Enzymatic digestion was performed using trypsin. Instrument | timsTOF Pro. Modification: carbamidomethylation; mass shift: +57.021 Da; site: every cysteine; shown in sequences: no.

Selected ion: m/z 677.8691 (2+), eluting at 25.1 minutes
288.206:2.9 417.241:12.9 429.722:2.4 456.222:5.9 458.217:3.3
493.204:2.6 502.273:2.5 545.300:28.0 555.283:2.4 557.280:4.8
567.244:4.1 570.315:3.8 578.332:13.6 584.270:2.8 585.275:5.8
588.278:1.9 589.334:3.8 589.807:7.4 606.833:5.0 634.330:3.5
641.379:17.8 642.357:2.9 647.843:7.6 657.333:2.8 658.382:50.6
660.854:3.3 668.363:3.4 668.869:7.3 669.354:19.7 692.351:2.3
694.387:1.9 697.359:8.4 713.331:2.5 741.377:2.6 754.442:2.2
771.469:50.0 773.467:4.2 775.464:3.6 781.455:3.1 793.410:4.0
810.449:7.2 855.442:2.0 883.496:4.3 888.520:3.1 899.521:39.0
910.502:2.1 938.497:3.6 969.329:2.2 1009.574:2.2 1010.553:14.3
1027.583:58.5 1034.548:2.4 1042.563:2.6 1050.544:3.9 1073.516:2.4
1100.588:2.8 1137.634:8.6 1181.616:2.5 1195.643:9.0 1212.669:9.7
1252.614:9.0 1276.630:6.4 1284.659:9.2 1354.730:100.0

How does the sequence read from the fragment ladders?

Neutral mass 1353.724 Da (precursor m/z 677.8691, 2+).

The y series is read from the C-terminus and starts from water plus a proton (19.018):
y2 288.206: +269.188 = a gap (could be L/I + R, in either order)
y3 417.241: +129.035 = E
y4 545.300: +128.059 = Q
y5 658.382: +113.082 = L/I
y6 771.469: +113.087 = L/I
y7 899.521: +128.052 = Q
y8 1027.583: +128.062 = Q
y10 1212.669: +185.086 = a gap (could be A + N, or G + Q, in either order)
The whole peptide (MH+) lies 142.06 above the last y ion, matching possibly A + A

Here is the b series, read from the N-terminus and starting from a proton (1.007):
b? 456.222: +455.215 = an open gap
b? 584.270: +128.048 = Q
b? 697.359: +113.089 = L/I
b? 810.449: +113.090 = L/I
b? 938.497: +128.048 = Q
The last b ion falls 398.22 short of MH+ minus water, which corresponds to an open gap

So far the sequence reads <gap 142.06><gap 185.086>QQLLQE<gap 269.188>, with masses in place of the unread parts. Any L could be I.

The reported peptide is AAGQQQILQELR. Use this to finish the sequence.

142.06 = AA (calculated 142.074)
185.086 = GQ (calculated 185.080)
269.188 = LR (calculated 269.185)
The peptide's calculated mass is 1353.736 Da.

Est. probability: 99%
Peak annotations: y_2 288.206, y_3 417.241, b_5 456.222, y_4 545.300, b_6-NH3 567.244, y_9²⁺ 578.332, b_6 584.270, y_10²⁺ 606.833, y_11²⁺ 642.357, y_5 658.382, p-H2O²⁺ 668.869, p-NH3²⁺ 669.354, b_7 697.359, y_6-NH3 754.442, y_6 771.469, b_8-NH3 793.410, b_8 810.449, y_7 899.521, a_9 910.502, b_9 938.497, y_8-H2O 1009.574, y_8-NH3 1010.553, y_8 1027.583, y_9-H2O 1137.634, y_10-NH3 1195.643, y_10 1212.669, p 1354.730